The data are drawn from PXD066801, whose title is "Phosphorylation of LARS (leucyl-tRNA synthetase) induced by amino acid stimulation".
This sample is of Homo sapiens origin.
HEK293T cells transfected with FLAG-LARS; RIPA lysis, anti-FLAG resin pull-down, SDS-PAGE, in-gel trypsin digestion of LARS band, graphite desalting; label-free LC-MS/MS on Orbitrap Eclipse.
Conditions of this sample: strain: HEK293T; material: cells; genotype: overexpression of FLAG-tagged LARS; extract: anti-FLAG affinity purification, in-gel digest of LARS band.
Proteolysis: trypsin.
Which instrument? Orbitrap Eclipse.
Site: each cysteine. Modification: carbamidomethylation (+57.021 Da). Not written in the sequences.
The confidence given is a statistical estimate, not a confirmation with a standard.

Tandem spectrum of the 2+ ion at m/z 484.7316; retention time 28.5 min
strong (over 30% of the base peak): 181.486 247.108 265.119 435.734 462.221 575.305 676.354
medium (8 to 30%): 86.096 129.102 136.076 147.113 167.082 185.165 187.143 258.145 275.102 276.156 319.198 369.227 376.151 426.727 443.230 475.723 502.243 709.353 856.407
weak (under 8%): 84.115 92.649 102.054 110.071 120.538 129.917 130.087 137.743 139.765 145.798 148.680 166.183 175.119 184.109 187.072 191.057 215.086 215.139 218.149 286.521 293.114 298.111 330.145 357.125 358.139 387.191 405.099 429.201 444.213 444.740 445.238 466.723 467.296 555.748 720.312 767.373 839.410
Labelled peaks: 462.221: y4, 676.354: y6, 575.305: y5, 265.119: a2, 475.723: p-H2O^2, 376.151: b3-H2O, 147.113: y1, 129.102: y1-H2O, 86.096: immonium L/I, 276.156: y2, 187.143: internal-TL-CO, 136.076: immonium Y, 258.145: y2-H2O, 275.102: b2-H2O, 387.191: y3-H2O, 187.072: internal-GE, 293.114: b2, 215.139: internal-TL, 429.201: internal-LGEE, 130.087: y1-NH3, 444.213: y4-H2O, 839.410: y7, 102.054: a1
Candidates:
- EYTLGEEK (high)
PTMs: none
Theoretical neutral mass: 967.4498 Da
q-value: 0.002
Neutral mass: 967.449 Da